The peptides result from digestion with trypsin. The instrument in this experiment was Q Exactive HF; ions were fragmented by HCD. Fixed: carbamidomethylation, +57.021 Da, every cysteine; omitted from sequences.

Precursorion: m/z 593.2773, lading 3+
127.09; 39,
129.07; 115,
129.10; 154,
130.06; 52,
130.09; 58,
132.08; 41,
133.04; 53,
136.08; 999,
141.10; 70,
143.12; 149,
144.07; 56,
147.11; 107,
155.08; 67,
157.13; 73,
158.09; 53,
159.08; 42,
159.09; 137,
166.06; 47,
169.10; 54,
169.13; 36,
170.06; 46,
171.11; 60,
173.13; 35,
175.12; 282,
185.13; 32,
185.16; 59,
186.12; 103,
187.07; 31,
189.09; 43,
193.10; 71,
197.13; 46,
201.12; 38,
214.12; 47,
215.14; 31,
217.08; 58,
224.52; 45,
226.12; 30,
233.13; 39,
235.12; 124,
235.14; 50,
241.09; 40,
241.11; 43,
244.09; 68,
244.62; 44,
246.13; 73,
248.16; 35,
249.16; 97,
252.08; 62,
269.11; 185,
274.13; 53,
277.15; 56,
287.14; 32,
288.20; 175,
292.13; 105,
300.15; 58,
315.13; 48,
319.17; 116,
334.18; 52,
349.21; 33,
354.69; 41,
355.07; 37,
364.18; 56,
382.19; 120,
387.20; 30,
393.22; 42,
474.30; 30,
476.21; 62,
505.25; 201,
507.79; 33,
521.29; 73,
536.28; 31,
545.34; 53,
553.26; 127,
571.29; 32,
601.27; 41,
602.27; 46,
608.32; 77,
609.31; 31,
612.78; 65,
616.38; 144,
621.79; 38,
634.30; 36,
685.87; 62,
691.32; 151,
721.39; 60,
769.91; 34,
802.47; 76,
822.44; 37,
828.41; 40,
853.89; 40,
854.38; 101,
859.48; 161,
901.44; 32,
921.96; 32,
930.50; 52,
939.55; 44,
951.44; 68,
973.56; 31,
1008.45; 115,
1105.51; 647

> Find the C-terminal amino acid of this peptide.
Arginine, i.e. R.

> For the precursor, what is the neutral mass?
Take the m/z, subtract 1.00728, multiply what remains by 3, and you get 1776.810 Da.

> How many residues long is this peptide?
16 amino acid residues.

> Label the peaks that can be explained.
internal-PG-CO 127.09
b2 129.07
immonium Y 136.08
internal-PG 155.08
y1-NH3 158.09
internal-GE-CO 159.08
immonium W 159.09
y1 175.12
internal-GE 187.07
internal-HP 235.12
internal-MH-CO 241.11
y4-NH3++ 244.62
internal-YL-CO 249.16
internal-MH 269.11
internal-YL 277.15
b3 292.13
y3 319.17
internal-GYL 334.18
internal-LMH 382.19
b4-H2O 387.20
y8++ 476.21
y4 505.25
y10++ 553.26
internal-PGPYGE 601.27
y11-H2O++ 612.78
y11++ 621.79
y5 634.30
y6 691.32
y15++ 853.89
y7 854.38
y8 951.44
y9 1008.45
y10 1105.51

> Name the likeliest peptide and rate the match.
* AGYLMHPGPYGEWGSR (99%)

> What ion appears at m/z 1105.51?
m/z 1105.51 = y10; the last 10 residues (PGPYGEWGSR), charge 1+.

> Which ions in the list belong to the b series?
b2 and b3.

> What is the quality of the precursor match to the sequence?
From the calculated m/z, 593.2754, an error of +3.3 ppm follows.